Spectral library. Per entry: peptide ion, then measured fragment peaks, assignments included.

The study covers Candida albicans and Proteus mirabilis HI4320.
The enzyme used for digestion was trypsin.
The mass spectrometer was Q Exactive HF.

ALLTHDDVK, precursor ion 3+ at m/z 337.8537
714.342 / 10% <y6>
613.295 / 14% <y5>
582.252 / 12%
578.242 / 7%
571.302 / 23%
561.309 / 25%
502.297 / 12%
490.282 / 60%
476.237 / 14% <y4>
469.169 / 32%
467.191 / 7%
439.196 / 7%
403.232 / 14%
377.197 / 100%
368.120 / 49%
360.173 / 12%
354.142 / 7%
350.108 / 19%
330.147 / 18%
321.157 / 10%
306.159 / 28%
302.086 / 8%
289.133 / 23%
288.203 / 83%
284.143 / 7%
282.145 / 7%
271.175 / 7%
267.117 / 22%
253.095 / 19%
246.182 / 46% <y2>
240.135 / 8%
239.114 / 28%
237.123 / 26%
232.142 / 13%
221.104 / 8%
216.092 / 12%
201.124 / 9%
199.181 / 13%
195.113 / 12%
195.089 / 7%
189.087 / 16%
187.144 / 12%
187.109 / 8%
186.088 / 11%
185.129 / 12% <b2>
175.119 / 86%
175.091 / 10%
174.070 / 8%
173.129 / 14%
173.092 / 8%
158.093 / 70%
157.134 / 76% <a2>
147.113 / 64% <y1>
145.097 / 7%
142.123 / 12%
141.066 / 25%
136.076 / 23%
130.087 / 50% <y1-NH3>
129.103 / 58% <y1-H2O>
127.087 / 11%
126.055 / 17%
125.108 / 7%
124.040 / 12%
120.081 / 14%
Confidence: 0.99